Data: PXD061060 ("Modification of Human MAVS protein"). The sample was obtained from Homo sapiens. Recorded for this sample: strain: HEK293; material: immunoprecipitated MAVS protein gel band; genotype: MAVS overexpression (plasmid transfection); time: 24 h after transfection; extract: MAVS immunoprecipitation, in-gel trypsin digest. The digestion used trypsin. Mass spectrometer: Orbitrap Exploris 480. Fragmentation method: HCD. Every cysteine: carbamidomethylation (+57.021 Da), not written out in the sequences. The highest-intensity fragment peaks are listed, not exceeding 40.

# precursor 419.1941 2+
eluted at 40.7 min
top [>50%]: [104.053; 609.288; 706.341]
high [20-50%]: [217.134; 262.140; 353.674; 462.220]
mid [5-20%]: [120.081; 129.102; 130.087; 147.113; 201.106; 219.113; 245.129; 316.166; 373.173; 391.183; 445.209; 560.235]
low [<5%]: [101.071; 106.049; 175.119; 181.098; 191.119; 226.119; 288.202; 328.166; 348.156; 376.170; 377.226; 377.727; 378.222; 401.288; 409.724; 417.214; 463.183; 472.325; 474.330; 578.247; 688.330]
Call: MPFAEDK, 99%
Elemental formula: C37H56N8O12S | Calculated monoisotopic mass: 836.3738 Da | Precursor mass error: -0.2 ppm | Intensity explained: 90% | Cleavages seen: 6 of 6 | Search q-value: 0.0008 | Source protein: Mitochondrial antiviral-signaling protein (MAVS, Q7Z434)
Peak labels: 147.113 y1 | 262.140 y2 | 391.183 y3 | 462.220 y4 | 609.288 y5 | 706.341 y6 | 353.674 y6²⁺ | 376.170 b3 | 129.102 y1-H2O | 130.087 y1-NH3 | 373.173 y3-H2O | 688.330 y6-H2O | 201.106 a2 | 191.119 internal FA-CO | 217.134 internal PF-CO | 219.113 internal FA | 245.129 internal PF | 316.166 internal PFA | 348.156 internal FAE | 445.209 internal PFAE | 463.183 internal FAED | 560.235 internal PFAED | 104.053 imm M | 120.081 imm F